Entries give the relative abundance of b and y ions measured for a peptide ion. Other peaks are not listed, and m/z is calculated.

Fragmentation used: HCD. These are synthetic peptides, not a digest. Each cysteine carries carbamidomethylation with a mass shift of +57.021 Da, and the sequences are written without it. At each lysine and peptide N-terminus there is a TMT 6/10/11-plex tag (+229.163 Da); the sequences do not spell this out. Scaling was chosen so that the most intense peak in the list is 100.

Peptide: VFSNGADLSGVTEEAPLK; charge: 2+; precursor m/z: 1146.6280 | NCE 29
x=586.413 y=100 <y3>
x=920.468 y=60 <b7>
x=376.276 y=43 <y1>
x=657.450 y=41 <y4>
x=329.239 y=31 <b1>
x=1016.583 y=30 <y7>
x=1372.788 y=29 <y11>
x=476.307 y=25 <b2>
x=1033.552 y=23 <b8>
x=1706.844 y=23 <b15>
x=1259.704 y=21 <y10>
x=1635.806 y=21 <b14>
x=1276.673 y=19 <b11>
x=1120.584 y=17 <b9>
x=786.492 y=16 <y5>
x=677.382 y=15 <b4>
x=1172.672 y=15 <y9>
x=563.339 y=14 <b3>
x=805.441 y=14 <b6>
x=734.403 y=10 <b5>
x=1177.605 y=10 <b10>
x=915.535 y=9 <y6>
x=1506.764 y=9 <b13>
x=1487.815 y=8 <y12>
x=1615.874 y=7 <y14>
x=1377.721 y=6 <b12>
x=1816.949 y=6 <y16>
x=1729.917 y=5 <y15>
x=1964.017 y=5 <y17>
x=1916.980 y=4 <b17>
x=489.360 y=3 <y2>
x=1558.853 y=3 <y13>
x=982.512 y=1 <y17++>

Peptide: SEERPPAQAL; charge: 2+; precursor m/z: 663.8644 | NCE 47
x=596.340 y=100 <y6>
x=446.245 y=82 <b2>
x=575.287 y=57 <b3>
x=317.202 y=44 <b1>
x=132.102 y=39 <y1>
x=499.287 y=22 <y5>
x=881.484 y=14 <y8>
x=203.139 y=13 <y2>
x=752.441 y=12 <y7>
x=562.799 y=8 <b8++>
x=331.198 y=6 <y3>
x=498.769 y=6 <b7++>
x=731.389 y=5 <b4>
x=1010.527 y=5 <y9>
x=414.724 y=4 <b5++>
x=402.235 y=3 <y4>
x=828.441 y=3 <b5>
x=1124.590 y=1 <b8>

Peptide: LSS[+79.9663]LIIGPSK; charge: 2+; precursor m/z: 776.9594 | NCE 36
x=617.382 y=100 <y4>
x=730.466 y=48 <y5>
x=343.254 y=44 <b1>
x=560.361 y=42 <y3>
x=376.276 y=23 <y1>
x=430.286 y=20 <b2>
x=843.550 y=13 <y6>
x=823.453 y=6 <b5>
x=956.634 y=6 <y7>
x=936.537 y=3 <b6>

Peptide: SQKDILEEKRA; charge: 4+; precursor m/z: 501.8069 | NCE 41
x=459.276 y=100 <b4++>
x=544.337 y=35 <y7++>
x=302.211 y=33 <y3++>
x=515.818 y=30 <b5++>
x=366.732 y=15 <y4++>
x=636.882 y=14 <b7++>
x=572.361 y=13 <b6++>
x=587.024 y=11 <b9+++>
x=701.403 y=8 <b8++>
x=401.763 y=6 <b3++>
x=317.202 y=5 <b1>
x=246.156 y=4 <y2>
x=445.261 y=4 <b2>
x=487.795 y=4 <y6++>
x=601.851 y=3 <y8++>
x=563.342 y=2 <y10+++>
x=861.499 y=2 <y5>
x=431.253 y=1 <y5++>
x=520.656 y=1 <y9+++>
x=974.583 y=1 <y6>
x=1087.667 y=1 <y7>

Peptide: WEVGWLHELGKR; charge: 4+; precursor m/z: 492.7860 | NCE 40
x=545.292 y=100 <b2>
x=484.796 y=89 <y6++>
x=701.382 y=64 <b4>
x=416.266 y=56 <y5++>
x=541.338 y=51 <y7++>
x=351.745 y=31 <y4++>
x=323.533 y=27 <y6+++>
x=644.361 y=23 <b3>
x=662.888 y=23 <y9++>
x=175.119 y=17 <y1>
x=887.461 y=11 <b5>
x=634.377 y=9 <y8++>
x=831.525 y=7 <y5>
x=518.298 y=6 <y11+++>
x=295.203 y=4 <y3++>
x=702.482 y=4 <y4>
x=968.584 y=4 <y6>
x=589.398 y=3 <y3>
x=1000.545 y=3 <b6>
x=361.228 y=2 <y7+++>
x=712.422 y=2 <y10++>
x=776.943 y=2 <y11++>

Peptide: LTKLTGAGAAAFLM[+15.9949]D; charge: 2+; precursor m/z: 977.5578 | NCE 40
x=671.927 y=100 <b10++>
x=636.408 y=89 <b9++>
x=707.445 y=53 <b11++>
x=600.889 y=49 <b8++>
x=281.080 y=25 <y2>
x=572.379 y=16 <b7++>
x=801.560 y=11 <b3>
x=343.254 y=8 <b1>
x=1271.809 y=8 <b9>
x=914.644 y=7 <b4>
x=1342.846 y=7 <b10>
x=780.979 y=6 <b12++>
x=1200.772 y=6 <b8>
x=394.164 y=5 <y3>
x=444.302 y=5 <b2>
x=1143.750 y=5 <b7>
x=1413.883 y=5 <b11>
x=1015.692 y=4 <b5>
x=1072.713 y=4 <b6>